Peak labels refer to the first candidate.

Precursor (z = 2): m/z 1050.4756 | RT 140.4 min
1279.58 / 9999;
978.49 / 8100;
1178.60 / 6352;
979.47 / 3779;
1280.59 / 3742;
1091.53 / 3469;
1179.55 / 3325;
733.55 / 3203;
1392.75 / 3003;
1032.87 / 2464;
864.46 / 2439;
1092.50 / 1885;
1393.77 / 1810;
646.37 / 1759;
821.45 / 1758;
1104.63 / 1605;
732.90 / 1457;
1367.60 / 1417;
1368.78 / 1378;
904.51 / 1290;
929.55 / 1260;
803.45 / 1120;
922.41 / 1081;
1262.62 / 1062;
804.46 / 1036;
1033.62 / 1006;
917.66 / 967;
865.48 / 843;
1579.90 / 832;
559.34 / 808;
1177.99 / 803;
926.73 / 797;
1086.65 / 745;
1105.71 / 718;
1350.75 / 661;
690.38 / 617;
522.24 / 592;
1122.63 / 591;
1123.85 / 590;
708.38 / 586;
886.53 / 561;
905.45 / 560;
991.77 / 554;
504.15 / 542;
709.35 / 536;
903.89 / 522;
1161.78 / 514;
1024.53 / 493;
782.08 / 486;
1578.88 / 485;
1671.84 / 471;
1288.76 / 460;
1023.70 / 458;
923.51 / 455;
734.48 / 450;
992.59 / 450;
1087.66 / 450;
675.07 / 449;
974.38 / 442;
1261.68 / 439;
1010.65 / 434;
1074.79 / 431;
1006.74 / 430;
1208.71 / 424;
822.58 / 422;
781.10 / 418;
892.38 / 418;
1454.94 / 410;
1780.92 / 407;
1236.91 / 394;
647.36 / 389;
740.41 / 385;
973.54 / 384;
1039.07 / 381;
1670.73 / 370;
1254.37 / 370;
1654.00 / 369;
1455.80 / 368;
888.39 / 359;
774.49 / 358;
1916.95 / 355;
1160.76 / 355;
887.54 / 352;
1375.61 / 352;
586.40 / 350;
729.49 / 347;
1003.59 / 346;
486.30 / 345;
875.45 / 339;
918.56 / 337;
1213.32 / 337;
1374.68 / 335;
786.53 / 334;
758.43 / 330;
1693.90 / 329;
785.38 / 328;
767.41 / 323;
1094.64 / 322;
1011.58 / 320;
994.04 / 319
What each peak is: 559.34 y4, 646.37 y5, 733.55 y6, 864.46 y7, 978.49 y8, 1091.53 y9, 1178.60 y10, 1279.58 y11, 1392.75 y12, 1578.88 y13, 1693.90 y14, 1780.92 y15, 522.24 b5, 708.38 b6, 821.45 b7, 922.41 b8, 1122.63 b10, 1367.60 b12, 1670.73 b15, 1261.68 y11-H2O, 1262.62 y11-NH3, 1374.68 y12-H2O, 1375.61 y12-NH3, 917.66 y16-H2O^2, 690.38 b6-H2O, 803.45 b7-H2O, 904.51 b8-H2O, 1104.63 b10-H2O, 1350.75 b12-NH3, 1094.64 a10, 1208.71 a11, 647.36 y5 iso1, 734.48 y6 iso1, 822.58 b7 iso1, 865.48 y7 iso1, 923.51 b8 iso1, 979.47 y8 iso1, 1092.50 y9 iso1, 1105.71 b10-H2O iso1, 1179.55 y10 iso1, 1280.59 y11 iso1, 1368.78 b12 iso1, 1393.77 y12 iso1, 1671.84 b15 iso1
Sequences that fit: {"TFASDWLTSLNMSSENMR[Label:13C(6)15N(4)]": "99%"}
Molecular formula: C82[13C]6H136N20[15N]4O31S2
Monoisotopic mass: 2098.9327 Da
Precursor error: +1.9 ppm
Cleavages seen: 13 of 17
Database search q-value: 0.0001
Taxon: Staphylococcus aureus
Measured neutral mass: 2098.937 Da
Stretches of unproven order: T1-A3, N16-R18

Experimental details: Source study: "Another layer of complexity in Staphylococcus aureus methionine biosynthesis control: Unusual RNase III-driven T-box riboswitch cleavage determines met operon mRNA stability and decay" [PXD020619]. The sample analysed here came from Staphylococcus aureus subsp. aureus str. Newman. The sample was digested using trypsin. Tandem mass spectra were obtained by CID. Fragment m/z values are accurate only to about 0.5.